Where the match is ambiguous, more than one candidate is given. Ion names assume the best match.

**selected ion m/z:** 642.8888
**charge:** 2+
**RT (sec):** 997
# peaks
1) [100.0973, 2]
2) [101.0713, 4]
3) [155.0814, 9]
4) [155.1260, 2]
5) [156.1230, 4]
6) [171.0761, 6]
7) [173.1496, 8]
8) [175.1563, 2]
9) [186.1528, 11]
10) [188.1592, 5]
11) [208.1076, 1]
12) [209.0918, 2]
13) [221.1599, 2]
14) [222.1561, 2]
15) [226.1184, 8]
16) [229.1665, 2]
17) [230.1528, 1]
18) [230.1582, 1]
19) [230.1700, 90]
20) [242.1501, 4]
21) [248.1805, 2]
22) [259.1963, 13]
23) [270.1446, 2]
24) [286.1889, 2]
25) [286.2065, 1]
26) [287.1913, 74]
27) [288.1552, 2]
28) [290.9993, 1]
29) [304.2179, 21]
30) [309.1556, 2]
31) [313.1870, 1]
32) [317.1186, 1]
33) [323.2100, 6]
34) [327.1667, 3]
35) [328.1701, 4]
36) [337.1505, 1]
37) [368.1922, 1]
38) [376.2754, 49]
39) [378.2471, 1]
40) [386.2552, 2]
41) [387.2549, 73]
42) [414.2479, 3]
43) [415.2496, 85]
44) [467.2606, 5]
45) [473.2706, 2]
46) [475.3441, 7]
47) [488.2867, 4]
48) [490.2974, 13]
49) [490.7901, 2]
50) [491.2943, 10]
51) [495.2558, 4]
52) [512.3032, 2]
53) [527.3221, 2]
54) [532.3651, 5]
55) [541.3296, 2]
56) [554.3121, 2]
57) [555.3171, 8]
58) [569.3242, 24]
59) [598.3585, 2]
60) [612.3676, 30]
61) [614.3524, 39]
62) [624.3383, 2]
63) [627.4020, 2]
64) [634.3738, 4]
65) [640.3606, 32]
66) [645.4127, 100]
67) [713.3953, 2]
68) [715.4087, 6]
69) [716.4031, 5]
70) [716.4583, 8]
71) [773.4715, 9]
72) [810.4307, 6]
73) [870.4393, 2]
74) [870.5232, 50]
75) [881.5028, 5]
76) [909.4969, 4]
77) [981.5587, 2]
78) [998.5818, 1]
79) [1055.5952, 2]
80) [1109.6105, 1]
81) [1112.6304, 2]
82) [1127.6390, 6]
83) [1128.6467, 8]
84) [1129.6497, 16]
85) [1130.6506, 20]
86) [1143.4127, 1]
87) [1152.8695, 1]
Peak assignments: [(376.2754, "y1+ +K[TMT6plex]"), (475.3441, "y2+ +V"), (532.3651, "y3+ +G"), (645.4127, "y4+ +P[Oxidation]"), (323.2100, "y4++"), (773.4715, "y6+ +GA"), (870.5232, "y7+ +P"), (998.5818, "y8+ +Q"), (287.1913, "b1+ +[TMT6plex]-G"), (415.2496, "b2+ +Q"), (512.3032, "b3+ +P"), (569.3242, "b4+ +G"), (640.3606, "b5+ +A"), (810.4307, "b7+ +P[Oxidation]G"), (909.4969, "b8+ +V"), (627.4020, "y4-H2O+"), (981.5587, "y8-NH3+"), (259.1963, "a1+"), (387.2549, "a2+"), (541.3296, "a4+"), (612.3676, "a5+"), (881.5028, "a8+"), (634.3738, "p-NH3++"), (155.0814, "int(PG)"), (171.0761, "int(P[Oxidation]G)"), (226.1184, "int(QP)"), (270.1446, "int(P[Oxidation]GV)"), (495.2558, "int(PGAP[Oxidation]GV)"), (101.0713, "imm Q"), (230.1700, "cleaved tag")]
ID: [TMT6plex]-GQPGAP[Oxidation]GVK[TMT6plex] - high, 90%
PTMs: a TMT 6/10/11-plex tag on the N-terminus, oxidation on P6 and a TMT 6/10/11-plex tag on K9; Elemental formula: C51[13C]8H99N13[15N]2O16; Calculated monoisotopic mass: 1283.7603 Da; Mass error: +2.1 ppm; Matched intensity: 72%; Protein: Collagen alpha-2(I) chain (COL1A2, P08123); Residues: 190-198; Taxon: Homo sapiens; Order not shown by the fragments: none

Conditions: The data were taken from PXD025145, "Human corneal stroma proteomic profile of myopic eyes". Sample from Homo sapiens. Cross-sectional case-control study comparing the corneal stroma proteome of eyes with low versus high myopia, using lenticules removed during small incision lenticule extraction surgery. Nine eyes per group were pooled into three mixtures per group, labelled with TMT and analysed together in one multiplex split into fractions; key proteins were validated by PRM. Sample details: run type: fraction series; material: corneal stroma tissue (surgical lenticule); clinical group: myopia; tmt channels: low myopia (3 pools) and high myopia (3 pools); fraction: fraction 8. The proteins were cleaved with trypsin. Measured on Q Exactive (HCD).